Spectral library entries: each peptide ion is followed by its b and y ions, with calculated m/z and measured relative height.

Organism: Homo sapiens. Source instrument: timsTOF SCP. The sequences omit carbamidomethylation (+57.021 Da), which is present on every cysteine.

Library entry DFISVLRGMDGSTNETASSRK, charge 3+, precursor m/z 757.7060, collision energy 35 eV
m/z: 263.103; Int: 3999 b2
m/z: 389.706; Int: 8999 y7++
m/z: 444.751; Int: 7427 b8++
m/z: 446.728; Int: 8501 y8++
m/z: 477.278; Int: 7427 y4
m/z: 548.315; Int: 4214 y5
m/z: 626.792; Int: 6855 y12++
m/z: 649.363; Int: 10000 y6
m/z: 675.371; Int: 3215 b6
m/z: 692.312; Int: 7212 y13++
m/z: 778.405; Int: 3428 y7
m/z: 831.472; Int: 5645 b7
m/z: 904.950; Int: 5215 y17++
m/z: 948.466; Int: 8359 y18++
m/z: 1005.008; Int: 7500 y19++
m/z: 1134.561; Int: 2930 b10
m/z: 1137.549; Int: 8071 y11

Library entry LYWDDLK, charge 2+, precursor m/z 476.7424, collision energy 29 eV
m/z: 260.197; Int: 3333 y2
m/z: 375.224; Int: 4565 y3
m/z: 490.251; Int: 5889 y4
m/z: 578.261; Int: 4065 b4
m/z: 676.330; Int: 10000 y5
m/z: 839.393; Int: 2512 y6

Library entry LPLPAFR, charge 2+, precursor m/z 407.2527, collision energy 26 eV
m/z: 322.187; Int: 4907 y2
m/z: 393.224; Int: 3257 y3
m/z: 490.277; Int: 10000 y4
m/z: 492.318; Int: 1467 b5
m/z: 603.361; Int: 4907 y5
m/z: 700.414; Int: 4358 y6

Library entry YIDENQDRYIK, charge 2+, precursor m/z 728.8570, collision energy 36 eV
m/z: 277.155; Int: 6880 b2
m/z: 521.224; Int: 5518 b4
m/z: 579.361; Int: 5918 y4
m/z: 635.267; Int: 7358 b5
m/z: 694.388; Int: 2800 y5
m/z: 822.447; Int: 10000 y6
m/z: 878.353; Int: 4800 b7
m/z: 936.490; Int: 4880 y7
m/z: 1065.532; Int: 3201 y8
m/z: 1293.643; Int: 3201 y10
m/z: 1310.601; Int: 4961 b10

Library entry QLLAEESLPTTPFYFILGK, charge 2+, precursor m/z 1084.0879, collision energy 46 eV
m/z: 317.218; Int: 5952 y3
m/z: 355.234; Int: 4587 b3
m/z: 426.271; Int: 6704 b4
m/z: 430.302; Int: 4087 y4
m/z: 555.314; Int: 6489 b5
m/z: 577.371; Int: 1362 y5
m/z: 684.356; Int: 4839 b6
m/z: 740.434; Int: 2401 y6
m/z: 771.388; Int: 8711 b7
m/z: 884.472; Int: 10000 b8
m/z: 984.555; Int: 3872 y8
m/z: 1082.573; Int: 3477 b10
m/z: 1085.603; Int: 1362 y9
m/z: 1183.620; Int: 1757 b11
m/z: 1283.703; Int: 2617 y11
m/z: 1396.787; Int: 1290 y12
m/z: 1483.820; Int: 1827 y13
m/z: 1612.862; Int: 2510 y14

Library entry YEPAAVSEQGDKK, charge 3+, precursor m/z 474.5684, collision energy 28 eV
m/z: 275.208; Int: 5786 y2
m/z: 293.113; Int: 10000 b2
m/z: 390.235; Int: 4072 y3
m/z: 445.733; Int: 6284 y8++
m/z: 447.256; Int: 9644 y4
m/z: 481.251; Int: 7427 y9++
m/z: 516.770; Int: 7856 y10++
m/z: 532.240; Int: 5000 b5
m/z: 565.296; Int: 5859 y11++
m/z: 575.315; Int: 4714 y5
m/z: 638.296; Int: 1714 b12++
m/z: 704.357; Int: 4072 y6
m/z: 791.389; Int: 9858 y7
m/z: 890.458; Int: 5356 y8
m/z: 961.495; Int: 2357 y9
m/z: 1032.532; Int: 6143 y10

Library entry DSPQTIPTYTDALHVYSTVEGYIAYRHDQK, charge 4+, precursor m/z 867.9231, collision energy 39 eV
m/z: 275.171; Int: 4744 y2
m/z: 300.119; Int: 6641 b3
m/z: 428.178; Int: 7446 b4
m/z: 527.257; Int: 7300 y4
m/z: 529.225; Int: 7881 b5
m/z: 597.307; Int: 5327 y9++
m/z: 625.817; Int: 9199 y10++
m/z: 642.309; Int: 4890 b6
m/z: 683.358; Int: 3430 y5
m/z: 690.339; Int: 8906 y11++
m/z: 833.913; Int: 4014 y14++
m/z: 846.422; Int: 3284 y6
m/z: 901.933; Int: 1313 b16++
m/z: 915.444; Int: 9487 y15++
m/z: 917.459; Int: 8320 y7
m/z: 945.449; Int: 10000 b17++
m/z: 1033.508; Int: 2993 y17++
m/z: 1090.050; Int: 6494 y18++
m/z: 1183.082; Int: 6353 y20++
m/z: 1233.606; Int: 8979 y21++
m/z: 1250.628; Int: 5620 y10
m/z: 1365.661; Int: 9053 y23++

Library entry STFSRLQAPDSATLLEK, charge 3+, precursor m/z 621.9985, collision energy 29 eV
m/z: 389.239; Int: 3850 y3
m/z: 446.238; Int: 4553 b8++
m/z: 487.264; Int: 10000 y9++
m/z: 502.324; Int: 2019 y4
m/z: 522.782; Int: 4414 y10++
m/z: 579.289; Int: 5444 b5
m/z: 603.371; Int: 3755 y5
m/z: 674.408; Int: 4084 y6
m/z: 692.373; Int: 986 b6
m/z: 761.440; Int: 2394 y7
m/z: 764.920; Int: 6387 y14++
m/z: 820.431; Int: 2957 b7
m/z: 838.454; Int: 5586 y15++
m/z: 876.467; Int: 3052 y8
m/z: 891.468; Int: 3381 b8
m/z: 973.520; Int: 5493 y9

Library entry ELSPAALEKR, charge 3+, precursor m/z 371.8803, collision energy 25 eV
m/z: 273.174; Int: 5200 y4++
m/z: 303.214; Int: 5645 y2
m/z: 344.211; Int: 6040 y6++
m/z: 392.737; Int: 5200 y7++
m/z: 432.257; Int: 5547 y3
m/z: 436.253; Int: 6040 y8++
m/z: 545.341; Int: 4900 y4
m/z: 616.378; Int: 6289 y5
m/z: 687.415; Int: 10000 y6
m/z: 784.468; Int: 2971 y7